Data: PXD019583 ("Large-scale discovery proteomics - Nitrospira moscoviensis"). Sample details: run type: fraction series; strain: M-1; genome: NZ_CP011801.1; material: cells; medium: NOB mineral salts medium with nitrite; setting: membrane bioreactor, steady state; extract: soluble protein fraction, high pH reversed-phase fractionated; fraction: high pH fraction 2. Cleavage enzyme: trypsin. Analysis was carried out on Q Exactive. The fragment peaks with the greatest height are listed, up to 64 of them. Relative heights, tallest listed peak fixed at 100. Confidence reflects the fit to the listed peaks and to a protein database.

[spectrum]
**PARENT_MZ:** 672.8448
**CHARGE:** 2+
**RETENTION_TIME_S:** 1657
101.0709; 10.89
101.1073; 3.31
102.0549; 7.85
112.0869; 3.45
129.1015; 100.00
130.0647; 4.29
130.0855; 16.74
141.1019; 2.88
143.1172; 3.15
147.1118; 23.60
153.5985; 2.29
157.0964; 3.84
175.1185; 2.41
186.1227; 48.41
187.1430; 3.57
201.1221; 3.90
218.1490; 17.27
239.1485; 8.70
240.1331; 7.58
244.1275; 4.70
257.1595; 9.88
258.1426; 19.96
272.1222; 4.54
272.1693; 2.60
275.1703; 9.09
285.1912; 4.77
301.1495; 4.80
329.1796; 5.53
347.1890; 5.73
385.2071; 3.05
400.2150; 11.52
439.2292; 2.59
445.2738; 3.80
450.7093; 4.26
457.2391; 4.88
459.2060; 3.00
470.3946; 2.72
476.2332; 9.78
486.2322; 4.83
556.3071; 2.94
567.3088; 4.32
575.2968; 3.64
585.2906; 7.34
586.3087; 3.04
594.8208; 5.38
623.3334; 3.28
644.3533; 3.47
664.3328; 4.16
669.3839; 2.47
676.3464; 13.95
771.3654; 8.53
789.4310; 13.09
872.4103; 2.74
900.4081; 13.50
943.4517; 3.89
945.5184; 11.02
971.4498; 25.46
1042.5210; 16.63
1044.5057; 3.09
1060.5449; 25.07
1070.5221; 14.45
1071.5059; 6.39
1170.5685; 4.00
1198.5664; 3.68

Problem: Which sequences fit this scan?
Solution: VREAEWEAVQK
Match probability: 99%

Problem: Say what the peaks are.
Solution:
y1: 147.1118
y2: 275.1703
y4: 445.2738
b5: 585.2906
b6: 771.3654
b7: 900.4081
b7^2: 450.7093
b8: 971.4498
b8^2: 486.2322
b9: 1070.5221
b10: 1198.5664
y1-H2O: 129.1015
y1-NH3: 130.0855
y2-H2O: 257.1595
y2-NH3: 258.1426
y5-H2O: 556.3071
y7-NH3: 872.4103
y8-NH3: 943.4517
y9-H2O: 1071.5059
b2-NH3: 239.1485
b4-NH3: 439.2292
a9: 1042.5210
precursor-NH3^2: 664.3328
imm(Q): 101.0709
imm(K): 101.1073
imm(E): 102.0549
imm(R-NH3): 112.0869

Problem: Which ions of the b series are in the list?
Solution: b5, b6, b7, b8, b9 and b10.

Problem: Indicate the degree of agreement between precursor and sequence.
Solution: m/z (calc) = 672.8490; error = -6.2 ppm.

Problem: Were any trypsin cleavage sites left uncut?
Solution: Number missed: 1, directly after R2.